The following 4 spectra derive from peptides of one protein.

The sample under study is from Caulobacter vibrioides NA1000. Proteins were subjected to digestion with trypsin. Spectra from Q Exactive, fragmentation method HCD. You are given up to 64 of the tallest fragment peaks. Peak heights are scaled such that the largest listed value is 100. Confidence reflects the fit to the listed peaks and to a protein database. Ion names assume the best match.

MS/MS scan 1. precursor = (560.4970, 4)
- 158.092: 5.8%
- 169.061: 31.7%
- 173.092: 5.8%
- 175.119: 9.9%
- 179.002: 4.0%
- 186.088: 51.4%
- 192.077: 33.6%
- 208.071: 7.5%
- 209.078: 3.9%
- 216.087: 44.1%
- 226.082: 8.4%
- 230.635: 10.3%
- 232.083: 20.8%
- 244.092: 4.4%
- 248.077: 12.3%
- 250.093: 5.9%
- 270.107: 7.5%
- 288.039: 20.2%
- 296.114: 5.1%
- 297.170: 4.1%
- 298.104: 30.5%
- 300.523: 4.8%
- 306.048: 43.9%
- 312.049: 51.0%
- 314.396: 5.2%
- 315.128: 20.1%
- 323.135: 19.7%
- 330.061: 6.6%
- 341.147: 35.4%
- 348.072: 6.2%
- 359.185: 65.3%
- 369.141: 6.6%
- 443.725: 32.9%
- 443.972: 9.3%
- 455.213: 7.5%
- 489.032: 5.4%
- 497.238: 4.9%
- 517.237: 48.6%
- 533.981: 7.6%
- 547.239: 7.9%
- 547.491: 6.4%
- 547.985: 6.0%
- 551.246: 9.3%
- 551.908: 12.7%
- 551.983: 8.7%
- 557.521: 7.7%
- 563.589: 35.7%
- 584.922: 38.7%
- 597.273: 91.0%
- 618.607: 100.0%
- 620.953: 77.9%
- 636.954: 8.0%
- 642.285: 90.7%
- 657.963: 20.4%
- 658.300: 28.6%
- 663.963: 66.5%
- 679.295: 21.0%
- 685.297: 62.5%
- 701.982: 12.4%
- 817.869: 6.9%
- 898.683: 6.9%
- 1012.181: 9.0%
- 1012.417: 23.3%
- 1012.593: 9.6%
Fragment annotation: 158.092 a2 | 169.061 b2-NH3 | 175.119 y1 | 186.088 b2 | 230.635 y3²⁺ | 298.104 b3-NH3 | 315.128 b3 | 359.185 y5²⁺ | 369.141 b4-NH3 | 517.237 y8²⁺ | 551.246 y13³⁺ | 584.922 y14³⁺ | 618.607 y15³⁺ | 642.285 y16³⁺ | 685.297 y17³⁺
Candidate: ANEATTERAM(+15.99)DSNDQERER, probability 0.99

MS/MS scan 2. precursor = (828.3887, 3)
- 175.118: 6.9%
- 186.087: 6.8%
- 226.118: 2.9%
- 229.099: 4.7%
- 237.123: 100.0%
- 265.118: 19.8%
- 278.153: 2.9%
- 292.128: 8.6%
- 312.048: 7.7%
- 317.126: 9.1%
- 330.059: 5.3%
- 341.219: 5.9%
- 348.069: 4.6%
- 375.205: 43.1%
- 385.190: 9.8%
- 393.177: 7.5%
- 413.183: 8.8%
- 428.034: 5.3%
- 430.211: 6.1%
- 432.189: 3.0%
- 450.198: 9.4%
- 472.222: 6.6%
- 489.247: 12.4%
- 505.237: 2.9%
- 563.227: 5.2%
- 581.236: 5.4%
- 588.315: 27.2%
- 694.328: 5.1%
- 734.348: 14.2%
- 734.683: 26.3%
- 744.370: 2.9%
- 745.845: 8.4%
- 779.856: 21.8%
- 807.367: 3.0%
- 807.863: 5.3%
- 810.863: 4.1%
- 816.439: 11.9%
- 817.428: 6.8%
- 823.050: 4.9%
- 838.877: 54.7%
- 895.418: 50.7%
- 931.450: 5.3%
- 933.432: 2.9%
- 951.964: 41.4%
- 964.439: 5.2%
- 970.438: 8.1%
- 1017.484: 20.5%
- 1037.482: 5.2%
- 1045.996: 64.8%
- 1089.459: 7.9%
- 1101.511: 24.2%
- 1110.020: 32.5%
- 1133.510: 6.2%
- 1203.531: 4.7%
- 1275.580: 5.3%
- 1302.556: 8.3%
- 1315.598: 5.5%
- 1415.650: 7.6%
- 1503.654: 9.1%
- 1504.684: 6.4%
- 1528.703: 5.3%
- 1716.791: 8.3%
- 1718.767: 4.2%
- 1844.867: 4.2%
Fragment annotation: 186.087 QG internal | 229.099 PM internal | 237.123 a2 | 265.118 b2 | 278.153 y2 | 292.128 YQ internal | 317.126 QGM internal | 375.205 y3 | 393.177 b3 | 430.211 QGMI internal | 432.189 b4-H2O | 450.198 b4 | 472.222 y4-NH3 | 489.247 y4 | 563.227 b5-H2O | 581.236 b5 | 588.315 y5 | 694.328 b6 | 745.845 y13²⁺ | 838.877 y15²⁺ | 895.418 y16²⁺ | 931.450 y8 | 951.964 y17²⁺ | 1017.484 y18²⁺ | 1037.482 y19-NH3²⁺ | 1045.996 y19²⁺ | 1101.511 y20-NH3²⁺ | 1110.020 y20²⁺ | 1133.510 y10
Candidate: TYQGMIIGENSRSDDLDVNPMK, probability 0.99

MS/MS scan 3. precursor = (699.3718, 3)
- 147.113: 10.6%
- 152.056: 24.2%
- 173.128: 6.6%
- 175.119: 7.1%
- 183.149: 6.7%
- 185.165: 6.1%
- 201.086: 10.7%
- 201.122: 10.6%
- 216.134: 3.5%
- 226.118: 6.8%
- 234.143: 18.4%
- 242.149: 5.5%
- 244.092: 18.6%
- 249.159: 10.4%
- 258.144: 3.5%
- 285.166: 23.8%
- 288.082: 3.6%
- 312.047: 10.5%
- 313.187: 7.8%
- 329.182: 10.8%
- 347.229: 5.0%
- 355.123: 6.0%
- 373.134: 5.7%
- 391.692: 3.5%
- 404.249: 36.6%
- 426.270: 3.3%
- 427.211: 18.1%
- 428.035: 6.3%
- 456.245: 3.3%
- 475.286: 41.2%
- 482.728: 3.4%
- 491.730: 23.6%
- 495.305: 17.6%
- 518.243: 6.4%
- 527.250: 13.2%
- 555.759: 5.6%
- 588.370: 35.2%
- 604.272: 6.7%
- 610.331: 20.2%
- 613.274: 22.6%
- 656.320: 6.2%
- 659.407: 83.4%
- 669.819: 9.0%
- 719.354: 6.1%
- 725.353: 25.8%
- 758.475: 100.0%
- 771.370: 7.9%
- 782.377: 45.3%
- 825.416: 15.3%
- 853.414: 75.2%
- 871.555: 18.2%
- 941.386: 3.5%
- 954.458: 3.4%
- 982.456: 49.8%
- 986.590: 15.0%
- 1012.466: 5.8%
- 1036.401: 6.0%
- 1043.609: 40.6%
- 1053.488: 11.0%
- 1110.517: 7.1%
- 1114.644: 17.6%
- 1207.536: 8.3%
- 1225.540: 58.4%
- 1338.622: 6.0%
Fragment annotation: 147.113 y1 | 173.128 LS-CO internal | 201.086 AE internal | 201.122 LS internal | 216.134 y2-H2O | 226.118 QP internal | 234.143 y2 | 242.149 IAG internal | 244.092 DGA internal | 258.144 GLS internal | 285.166 b2 | 288.082 DDG internal | 313.187 AIAG internal | 329.182 AGLS internal | 347.229 y3 | 373.134 DGAE internal | 391.692 b7²⁺ | 404.249 y4 | 427.211 b8²⁺ | 475.286 y5 | 482.728 b9-H2O²⁺ | 491.730 b9²⁺ | 495.305 b4 | 518.243 b10-H2O²⁺ | 527.250 b10²⁺ | 555.759 b11²⁺ | 588.370 y6 | 604.272 b12-H2O²⁺ | 610.331 b5 | 613.274 b12²⁺ | 659.407 y7 | 669.819 b13²⁺ | 719.354 b14²⁺ | 725.353 b6 | 758.475 y8 | 782.377 b7 | 825.416 a8 | 853.414 b8 | 871.555 y9 | 954.458 a9 | 982.456 b9 | 986.590 y10 | 1043.609 y11 | 1053.488 b10 | 1110.517 b11 | 1114.644 y12 | 1207.536 b12-H2O | 1225.540 b12 | 1338.622 b13
Candidate: RQPIDDGAEAGDIVAIAGLSK, probability 0.99

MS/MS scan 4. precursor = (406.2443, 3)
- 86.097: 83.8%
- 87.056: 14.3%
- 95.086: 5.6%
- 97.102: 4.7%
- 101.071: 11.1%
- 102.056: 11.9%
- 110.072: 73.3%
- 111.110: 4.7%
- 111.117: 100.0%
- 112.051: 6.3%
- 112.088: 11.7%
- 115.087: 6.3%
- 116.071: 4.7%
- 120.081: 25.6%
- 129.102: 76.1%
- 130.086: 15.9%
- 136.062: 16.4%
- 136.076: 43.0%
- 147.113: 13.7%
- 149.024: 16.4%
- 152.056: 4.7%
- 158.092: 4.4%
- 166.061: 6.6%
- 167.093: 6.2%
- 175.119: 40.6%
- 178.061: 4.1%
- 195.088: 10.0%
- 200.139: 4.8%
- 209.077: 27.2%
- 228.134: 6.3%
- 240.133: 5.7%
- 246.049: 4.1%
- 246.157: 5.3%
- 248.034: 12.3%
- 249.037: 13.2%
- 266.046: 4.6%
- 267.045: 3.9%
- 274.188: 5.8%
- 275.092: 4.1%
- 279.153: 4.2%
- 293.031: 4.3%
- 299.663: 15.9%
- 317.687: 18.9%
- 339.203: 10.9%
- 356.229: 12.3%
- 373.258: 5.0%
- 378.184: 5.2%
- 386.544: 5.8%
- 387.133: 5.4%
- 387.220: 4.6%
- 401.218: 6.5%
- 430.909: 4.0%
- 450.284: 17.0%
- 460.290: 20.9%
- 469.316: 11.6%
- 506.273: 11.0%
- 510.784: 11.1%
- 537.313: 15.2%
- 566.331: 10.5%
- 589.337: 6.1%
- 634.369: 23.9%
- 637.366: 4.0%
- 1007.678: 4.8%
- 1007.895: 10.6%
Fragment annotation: 86.097 imm. L/I | 87.056 imm. N | 101.071 imm. Q | 112.088 imm. R-NH3 | 120.081 b2-H2O²⁺ | 129.102 y1-H2O | 130.086 y1-NH3 | 147.113 y1 | 240.133 b2-NH3 | 317.687 y5²⁺ | 339.203 b3-NH3 | 356.229 b3 | 450.284 y3 | 469.316 b4 | 537.313 y4 | 566.331 b5-NH3 | 634.369 y5
Candidate: KQVLNPSFRK, probability 0.99

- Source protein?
  Large ribosomal subunit assembly factor BipA (bipA, A0A0H3C6J8).

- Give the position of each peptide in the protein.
  ANEATTERAMDSNDQERER (32-50), RQPIDDGAEAGDIVAIAGLSK (267-287), TYQGMIIGENSRSDDLDVNPMK (524-545), KQVLNPSFRK (595-604).

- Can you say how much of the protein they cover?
  72 of its 610 residues (12%).